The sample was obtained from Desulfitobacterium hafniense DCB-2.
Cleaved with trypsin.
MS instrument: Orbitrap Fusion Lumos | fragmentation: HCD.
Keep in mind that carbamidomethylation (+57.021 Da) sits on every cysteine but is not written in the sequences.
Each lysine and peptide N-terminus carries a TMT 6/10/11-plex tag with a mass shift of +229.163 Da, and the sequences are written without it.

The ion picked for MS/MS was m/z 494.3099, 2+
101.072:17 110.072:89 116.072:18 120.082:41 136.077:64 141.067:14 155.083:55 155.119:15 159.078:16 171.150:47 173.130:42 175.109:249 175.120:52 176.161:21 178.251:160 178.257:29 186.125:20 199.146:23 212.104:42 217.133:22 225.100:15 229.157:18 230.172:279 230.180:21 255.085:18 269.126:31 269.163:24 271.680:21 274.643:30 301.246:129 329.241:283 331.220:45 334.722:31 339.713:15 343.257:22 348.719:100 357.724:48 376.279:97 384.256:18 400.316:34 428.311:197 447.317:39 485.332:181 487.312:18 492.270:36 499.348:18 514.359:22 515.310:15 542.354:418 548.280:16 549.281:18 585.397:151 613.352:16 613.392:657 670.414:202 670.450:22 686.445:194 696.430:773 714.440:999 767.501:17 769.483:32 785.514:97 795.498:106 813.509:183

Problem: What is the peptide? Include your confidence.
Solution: VVGGATVVG
ID confidence: almost certain

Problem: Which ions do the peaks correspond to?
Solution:
| m/z | ion |
|---|---|
| 714.440 | b6 |
| 696.430 | b6-H2O |
| 613.392 | b5 |
| 542.354 | b4 |
| 329.241 | b1 |
| 230.172 | tag ion |
| 175.109 | y2 |
| 428.311 | b2 |
| 686.445 | a6 |
| 813.509 | b7 |
| 485.332 | b3 |
| 585.397 | a5 |
| 301.246 | a1 |
| 795.498 | b7-H2O |
| 785.514 | a7 |
| 171.150 | internal VV-CO |
| 400.316 | a2 |
| 199.146 | internal VV |
| 514.359 | a4 |

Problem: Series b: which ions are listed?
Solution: b1, b2, b3, b4, b5, b6 and b7.

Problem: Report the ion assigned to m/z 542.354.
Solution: The peak at m/z 542.354 is the ion b4, which here means the first 4 residues (VVGG), charge 1+.